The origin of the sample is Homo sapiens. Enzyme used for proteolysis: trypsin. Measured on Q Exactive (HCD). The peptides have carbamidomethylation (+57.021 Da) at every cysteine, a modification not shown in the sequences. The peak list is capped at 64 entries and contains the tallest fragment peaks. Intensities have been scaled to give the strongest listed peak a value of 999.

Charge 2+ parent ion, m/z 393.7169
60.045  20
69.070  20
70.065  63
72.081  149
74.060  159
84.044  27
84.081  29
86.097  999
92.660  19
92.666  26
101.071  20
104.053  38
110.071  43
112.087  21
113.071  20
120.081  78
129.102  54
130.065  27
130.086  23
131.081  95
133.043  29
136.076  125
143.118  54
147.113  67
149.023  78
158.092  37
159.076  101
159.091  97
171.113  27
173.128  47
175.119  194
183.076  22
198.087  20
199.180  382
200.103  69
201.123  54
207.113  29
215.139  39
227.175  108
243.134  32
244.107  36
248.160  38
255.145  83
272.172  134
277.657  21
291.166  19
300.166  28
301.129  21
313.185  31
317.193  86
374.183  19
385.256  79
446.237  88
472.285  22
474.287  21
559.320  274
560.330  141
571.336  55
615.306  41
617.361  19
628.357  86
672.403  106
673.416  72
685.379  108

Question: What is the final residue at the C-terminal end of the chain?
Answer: Arginine, written R.

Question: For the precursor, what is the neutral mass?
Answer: 785.419 Da, where the mass equals 2 times (m/z − 1.00728).

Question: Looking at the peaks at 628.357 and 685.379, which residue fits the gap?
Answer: The gap equals 57.022 and corresponds to glycine (G), which has a residue mass of 57.021.

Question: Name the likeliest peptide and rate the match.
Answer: TGGWIPR
Reliability: firm, 99%

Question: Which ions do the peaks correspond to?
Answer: y1 +R (175.119), y2 +P (272.172), y3 +I (385.256), y4 +W (571.336), y5 +G (628.357), y6 +G (685.379), b2 +TG (159.076), y1-NH3 (158.092), y2-NH3 (255.145), y4-NH3++ (277.657), b3-H2O (198.087), a1 (74.060), a2 (131.081), internal GW (244.107), internal GGW (301.129), Imm-P (70.065), Imm-L/I (86.097), Imm-R-NH3 (112.087), Imm-W (159.091)

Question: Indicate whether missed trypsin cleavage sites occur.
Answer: Missed cleavages: none.

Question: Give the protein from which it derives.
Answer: Scavenger receptor cysteine-rich domain-containing protein DMBT1 (DMBT1, Q9UGM3), residues 20 to 26.

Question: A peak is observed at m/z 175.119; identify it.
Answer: Ion: y1. m/z: 175.119. Corresponds to the last residue (R), charge 1+.

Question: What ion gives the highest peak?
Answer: m/z: 86.097 | Ion: Imm-L/I | Description: the immonium ion of leucine or isoleucine